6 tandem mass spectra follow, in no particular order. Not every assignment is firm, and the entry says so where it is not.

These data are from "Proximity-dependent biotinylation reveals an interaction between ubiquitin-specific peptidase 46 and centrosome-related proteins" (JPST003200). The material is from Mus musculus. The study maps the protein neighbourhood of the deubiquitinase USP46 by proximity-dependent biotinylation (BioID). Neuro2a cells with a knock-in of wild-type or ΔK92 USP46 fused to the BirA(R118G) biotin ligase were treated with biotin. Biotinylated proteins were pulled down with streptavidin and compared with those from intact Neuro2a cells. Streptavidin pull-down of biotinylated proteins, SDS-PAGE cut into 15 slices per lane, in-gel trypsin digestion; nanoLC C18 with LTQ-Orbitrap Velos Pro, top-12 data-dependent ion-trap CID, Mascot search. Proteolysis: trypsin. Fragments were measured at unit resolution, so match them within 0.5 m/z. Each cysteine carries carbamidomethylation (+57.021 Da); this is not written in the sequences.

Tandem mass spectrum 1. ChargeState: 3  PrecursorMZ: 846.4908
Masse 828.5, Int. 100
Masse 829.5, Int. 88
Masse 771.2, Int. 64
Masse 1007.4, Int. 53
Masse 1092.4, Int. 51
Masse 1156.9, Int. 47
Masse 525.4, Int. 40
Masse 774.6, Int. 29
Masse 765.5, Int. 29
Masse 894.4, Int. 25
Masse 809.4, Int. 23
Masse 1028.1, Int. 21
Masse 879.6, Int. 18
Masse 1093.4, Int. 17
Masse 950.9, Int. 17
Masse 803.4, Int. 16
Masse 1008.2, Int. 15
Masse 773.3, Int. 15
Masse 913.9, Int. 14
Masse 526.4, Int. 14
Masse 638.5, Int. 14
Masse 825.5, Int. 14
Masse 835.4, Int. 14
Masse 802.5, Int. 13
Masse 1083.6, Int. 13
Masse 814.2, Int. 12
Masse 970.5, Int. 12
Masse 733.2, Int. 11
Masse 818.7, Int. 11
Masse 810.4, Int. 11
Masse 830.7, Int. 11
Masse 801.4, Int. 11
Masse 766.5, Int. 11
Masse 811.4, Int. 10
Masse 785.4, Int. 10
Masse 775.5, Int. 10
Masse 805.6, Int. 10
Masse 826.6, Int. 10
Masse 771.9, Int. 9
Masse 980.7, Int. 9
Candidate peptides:
1. ILKEDILSFLEKQTGAILPPSPK (fairly confident)
Peak identities:
y5 525.4
y6 638.5
y9 879.6
y10 980.7
y17²⁺ 913.9
y18²⁺ 970.5
y19²⁺ 1028.1
y20²⁺ 1092.4
b7 825.5
b17²⁺ 950.9
b18²⁺ 1007.4
y8-NH3 805.6
y21³⁺ or b13-NH3²⁺ 771.2
b16²⁺ or b8-H2O 894.4
y5 13C 526.4

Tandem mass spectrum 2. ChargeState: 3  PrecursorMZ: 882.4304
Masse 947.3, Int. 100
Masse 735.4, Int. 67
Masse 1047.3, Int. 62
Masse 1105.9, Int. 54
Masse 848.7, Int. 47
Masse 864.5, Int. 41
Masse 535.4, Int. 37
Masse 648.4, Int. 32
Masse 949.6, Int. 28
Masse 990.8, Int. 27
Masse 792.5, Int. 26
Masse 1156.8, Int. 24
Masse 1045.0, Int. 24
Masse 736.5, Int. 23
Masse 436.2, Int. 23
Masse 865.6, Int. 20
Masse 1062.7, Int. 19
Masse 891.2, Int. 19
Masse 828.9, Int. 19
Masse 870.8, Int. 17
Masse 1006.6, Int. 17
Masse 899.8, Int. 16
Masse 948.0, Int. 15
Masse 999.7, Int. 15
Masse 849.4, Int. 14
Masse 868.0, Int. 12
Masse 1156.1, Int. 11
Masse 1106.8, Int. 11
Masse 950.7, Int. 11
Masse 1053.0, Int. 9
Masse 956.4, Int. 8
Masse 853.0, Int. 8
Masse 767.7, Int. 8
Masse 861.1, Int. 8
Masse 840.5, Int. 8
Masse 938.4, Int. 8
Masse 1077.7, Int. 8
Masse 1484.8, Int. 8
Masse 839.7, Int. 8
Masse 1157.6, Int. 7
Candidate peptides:
1. GSGM[Oxidation]IAGESSLAYDEVITISLVTCR (fairly confident)
Peak identities:
y3 436.2
y4 535.4
y5 648.4
y6 735.4
y7 848.7
y8 949.6
y9 1062.7
b11 1006.6
b12 1077.7
b15 1484.8
b16²⁺ 792.5
b18²⁺ 899.8
b19²⁺ 956.4
b20²⁺ 999.7
b22²⁺ 1105.9
b23²⁺ 1156.1
y15-H2O²⁺ 868.0
b19-H2O²⁺ 947.3
b20-H2O²⁺ 990.8
b21-H2O²⁺ 1047.3
y6 13C 736.5
y8 13C 950.7

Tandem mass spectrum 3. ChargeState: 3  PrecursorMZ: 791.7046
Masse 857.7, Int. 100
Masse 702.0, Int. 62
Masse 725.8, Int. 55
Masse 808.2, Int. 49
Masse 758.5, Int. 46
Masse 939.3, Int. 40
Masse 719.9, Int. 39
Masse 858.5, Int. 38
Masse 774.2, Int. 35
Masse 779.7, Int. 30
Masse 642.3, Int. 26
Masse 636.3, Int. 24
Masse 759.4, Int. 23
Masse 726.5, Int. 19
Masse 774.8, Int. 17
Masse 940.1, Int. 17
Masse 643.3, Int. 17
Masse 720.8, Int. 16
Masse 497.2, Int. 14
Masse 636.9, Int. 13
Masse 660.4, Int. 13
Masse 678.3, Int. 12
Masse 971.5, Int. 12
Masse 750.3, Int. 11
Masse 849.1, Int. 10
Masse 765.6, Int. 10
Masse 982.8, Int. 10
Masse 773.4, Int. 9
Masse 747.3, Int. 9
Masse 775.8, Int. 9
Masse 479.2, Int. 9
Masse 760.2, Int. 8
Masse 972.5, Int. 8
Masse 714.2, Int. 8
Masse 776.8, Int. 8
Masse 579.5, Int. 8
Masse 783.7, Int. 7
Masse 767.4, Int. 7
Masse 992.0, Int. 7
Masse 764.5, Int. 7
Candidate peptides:
1. [Gln->pyro-Glu]-QSPNSYVVIMNGSCVEVDVHR (fairly confident)
Peak identities:
y10²⁺ 579.5
y11²⁺ 636.3
y12²⁺ 702.0
y13²⁺ 758.5
y14²⁺ 808.2
y15²⁺ 857.7
y16²⁺ 939.3
y17²⁺ 982.8
y19³⁺ 725.8
b5 497.2
b6 660.4
b8 858.5
b9 971.5
b5-H2O 479.2
b6-H2O 642.3
b9 13C 972.5

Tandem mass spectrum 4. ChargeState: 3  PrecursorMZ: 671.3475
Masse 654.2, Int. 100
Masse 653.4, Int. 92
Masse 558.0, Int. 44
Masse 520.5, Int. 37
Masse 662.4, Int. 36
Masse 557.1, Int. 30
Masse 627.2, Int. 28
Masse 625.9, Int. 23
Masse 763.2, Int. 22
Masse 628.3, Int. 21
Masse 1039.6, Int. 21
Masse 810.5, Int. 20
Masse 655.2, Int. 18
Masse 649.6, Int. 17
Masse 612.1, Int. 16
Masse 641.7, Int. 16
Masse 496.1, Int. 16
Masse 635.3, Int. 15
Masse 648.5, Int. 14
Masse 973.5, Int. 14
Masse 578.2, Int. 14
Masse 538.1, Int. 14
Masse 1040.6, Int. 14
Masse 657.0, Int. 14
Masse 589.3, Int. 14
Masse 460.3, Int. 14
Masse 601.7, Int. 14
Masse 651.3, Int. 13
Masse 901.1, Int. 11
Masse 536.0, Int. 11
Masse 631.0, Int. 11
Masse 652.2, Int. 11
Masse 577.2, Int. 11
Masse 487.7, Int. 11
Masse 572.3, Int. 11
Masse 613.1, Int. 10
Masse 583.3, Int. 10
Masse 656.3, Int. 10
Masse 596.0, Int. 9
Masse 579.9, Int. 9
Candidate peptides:
1. KNGNGGPGPYVGQAGTATLPR (tentative)
Peak identities:
y5 557.1
y11²⁺ 536.0
b14²⁺ 649.6

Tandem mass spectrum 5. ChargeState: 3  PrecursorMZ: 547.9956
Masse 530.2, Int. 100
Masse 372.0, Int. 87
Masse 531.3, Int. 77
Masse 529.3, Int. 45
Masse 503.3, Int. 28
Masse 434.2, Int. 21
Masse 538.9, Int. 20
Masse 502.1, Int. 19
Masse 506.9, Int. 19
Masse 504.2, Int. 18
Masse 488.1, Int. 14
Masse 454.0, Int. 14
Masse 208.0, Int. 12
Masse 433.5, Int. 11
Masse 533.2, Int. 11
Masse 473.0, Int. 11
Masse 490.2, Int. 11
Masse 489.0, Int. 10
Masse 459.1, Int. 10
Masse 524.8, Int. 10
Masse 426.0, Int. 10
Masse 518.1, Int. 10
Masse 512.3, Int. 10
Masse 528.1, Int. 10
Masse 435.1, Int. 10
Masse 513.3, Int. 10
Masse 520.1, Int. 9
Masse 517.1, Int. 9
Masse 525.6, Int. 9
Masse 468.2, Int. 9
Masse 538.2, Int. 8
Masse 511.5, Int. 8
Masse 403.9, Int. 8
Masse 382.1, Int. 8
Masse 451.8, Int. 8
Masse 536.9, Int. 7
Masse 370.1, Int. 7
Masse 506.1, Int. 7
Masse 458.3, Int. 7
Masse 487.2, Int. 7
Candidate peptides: no confident match

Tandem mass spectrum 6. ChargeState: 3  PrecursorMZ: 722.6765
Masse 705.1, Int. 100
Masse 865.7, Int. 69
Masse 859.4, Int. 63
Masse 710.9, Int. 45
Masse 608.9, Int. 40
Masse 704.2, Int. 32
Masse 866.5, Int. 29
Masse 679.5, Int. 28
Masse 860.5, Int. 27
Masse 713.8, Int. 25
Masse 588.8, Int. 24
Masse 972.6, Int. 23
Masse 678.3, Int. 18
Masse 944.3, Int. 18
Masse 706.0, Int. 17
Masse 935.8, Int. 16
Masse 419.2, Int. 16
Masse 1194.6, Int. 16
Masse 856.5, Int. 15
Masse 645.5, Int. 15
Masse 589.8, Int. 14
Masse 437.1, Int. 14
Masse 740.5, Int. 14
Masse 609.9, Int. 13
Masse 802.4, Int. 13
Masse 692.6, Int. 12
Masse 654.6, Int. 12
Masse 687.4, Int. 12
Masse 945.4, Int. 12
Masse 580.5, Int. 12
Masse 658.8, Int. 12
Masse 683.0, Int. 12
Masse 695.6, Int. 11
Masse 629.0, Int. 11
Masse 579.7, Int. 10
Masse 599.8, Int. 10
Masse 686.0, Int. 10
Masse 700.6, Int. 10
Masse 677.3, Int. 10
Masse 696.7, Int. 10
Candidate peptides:
1. YLEQCEHSFLPSTSSGVPK (tentative)
Peak identities:
y9 859.4
y10 972.6
b9 1194.6
b10²⁺ 654.6
b5-NH3 677.3
b9-H2O²⁺ 588.8
b10-H2O²⁺ 645.5
y9 13C 860.5